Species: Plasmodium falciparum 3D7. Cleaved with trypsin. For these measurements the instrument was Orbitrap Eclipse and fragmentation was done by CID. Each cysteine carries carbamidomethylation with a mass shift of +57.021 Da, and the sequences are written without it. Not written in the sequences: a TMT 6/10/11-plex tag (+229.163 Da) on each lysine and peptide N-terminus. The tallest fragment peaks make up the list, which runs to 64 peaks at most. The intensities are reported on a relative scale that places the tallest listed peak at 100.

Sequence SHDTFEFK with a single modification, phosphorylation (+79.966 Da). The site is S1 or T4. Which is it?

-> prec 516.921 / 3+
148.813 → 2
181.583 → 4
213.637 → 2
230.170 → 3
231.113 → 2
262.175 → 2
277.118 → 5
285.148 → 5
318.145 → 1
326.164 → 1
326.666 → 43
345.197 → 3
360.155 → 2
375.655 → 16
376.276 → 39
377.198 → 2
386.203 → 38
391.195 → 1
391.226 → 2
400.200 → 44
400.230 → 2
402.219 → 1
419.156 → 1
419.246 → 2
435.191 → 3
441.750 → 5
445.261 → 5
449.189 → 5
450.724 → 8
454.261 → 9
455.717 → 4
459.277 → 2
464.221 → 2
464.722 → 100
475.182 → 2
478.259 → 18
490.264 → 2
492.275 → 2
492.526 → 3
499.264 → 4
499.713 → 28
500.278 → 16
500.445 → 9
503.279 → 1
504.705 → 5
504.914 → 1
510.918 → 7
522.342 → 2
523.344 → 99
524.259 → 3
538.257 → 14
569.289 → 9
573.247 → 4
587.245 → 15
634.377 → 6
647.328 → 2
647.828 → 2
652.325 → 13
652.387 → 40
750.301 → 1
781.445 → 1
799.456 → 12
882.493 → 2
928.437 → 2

The modification is placed on T4, which gives SHDT(+79.97)FEFK. Checked against b3²⁺ at 285.148, b2 at 454.261 and b3 at 569.289: T4 fits, no fit for S1.

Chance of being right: 0.99
Fragment assignments: intact tag 230.17 | y2²⁺ 262.18 | int(FE) 277.12 | b3²⁺ 285.15 | b4-H3PO4²⁺ 326.67 | b4²⁺ 375.66 | y1 376.28 | y4-H2O²⁺ 391.23 | b5-H3PO4²⁺ 400.20 | y4²⁺ 400.23 | y5-H3PO4²⁺ 441.75 | b5²⁺ 449.19 | b2 454.26 | b6-H3PO4²⁺ 464.72 | y6-H3PO4²⁺ 499.26 | b6-H2O²⁺ 504.71 | p-H2O³⁺ 510.92 | y2 523.34 | b7-H3PO4²⁺ 538.26 | b3 569.29 | b7²⁺ 587.25 | y3-H2O 634.38 | b4-H3PO4 652.33 | y3 652.39 | b4 750.30 | y4-H2O 781.45 | y4 799.46 | y5-H3PO4 882.49 | b6-H3PO4 928.44